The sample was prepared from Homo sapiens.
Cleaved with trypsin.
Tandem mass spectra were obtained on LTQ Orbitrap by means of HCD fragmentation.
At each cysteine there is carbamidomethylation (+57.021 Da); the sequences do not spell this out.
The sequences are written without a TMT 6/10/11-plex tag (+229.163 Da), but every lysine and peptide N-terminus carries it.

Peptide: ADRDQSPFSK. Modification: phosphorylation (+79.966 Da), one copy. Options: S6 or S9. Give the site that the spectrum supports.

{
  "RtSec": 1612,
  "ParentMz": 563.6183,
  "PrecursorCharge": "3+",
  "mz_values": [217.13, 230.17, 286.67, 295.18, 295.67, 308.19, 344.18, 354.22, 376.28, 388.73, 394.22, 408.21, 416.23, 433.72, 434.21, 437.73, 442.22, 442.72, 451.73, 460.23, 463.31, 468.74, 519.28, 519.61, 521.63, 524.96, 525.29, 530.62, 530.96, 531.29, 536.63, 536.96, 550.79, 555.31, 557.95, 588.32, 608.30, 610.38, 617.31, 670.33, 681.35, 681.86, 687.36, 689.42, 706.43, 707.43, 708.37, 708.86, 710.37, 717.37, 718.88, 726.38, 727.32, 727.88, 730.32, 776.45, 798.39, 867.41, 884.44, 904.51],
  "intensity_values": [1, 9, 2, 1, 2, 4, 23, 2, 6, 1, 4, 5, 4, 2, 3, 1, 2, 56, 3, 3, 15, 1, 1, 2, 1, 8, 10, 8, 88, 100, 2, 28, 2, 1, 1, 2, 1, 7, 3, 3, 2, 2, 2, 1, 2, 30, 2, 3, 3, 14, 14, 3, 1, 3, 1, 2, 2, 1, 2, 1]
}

The modification lies on S6, hence ADRDQS(ph)PFSK. Putting the modification on S6 matches y_2 at 463.31, y_3 at 610.38 and y_4 at 707.43; putting it on S9 does not.

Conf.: very strong
Peak assignments: 376.28 y_1; 463.31 y_2; 610.38 y_3; 707.43 y_4; 354.22 y_4(2+); 416.23 b_2; 286.67 b_3(2+); 687.36 b_4; 344.18 b_4(2+); 408.21 b_5(2+); 689.42 y_4-H2O; 776.45 y_5-H3PO4; 388.73 y_5-H3PO4(2+); 904.51 y_6-H3PO4; 588.32 y_8-H3PO4(2+); 555.31 b_3-NH3; 670.33 b_4-NH3; 798.39 b_5-NH3; 884.44 b_6-H3PO4; 442.72 b_6-H3PO4(2+); 608.30 b_9-H3PO4(2+); 530.96 prec-H3PO4(3+); 557.95 prec-NH3(3+); 230.17 tag ion; 531.29 prec-H3PO4(3+)+i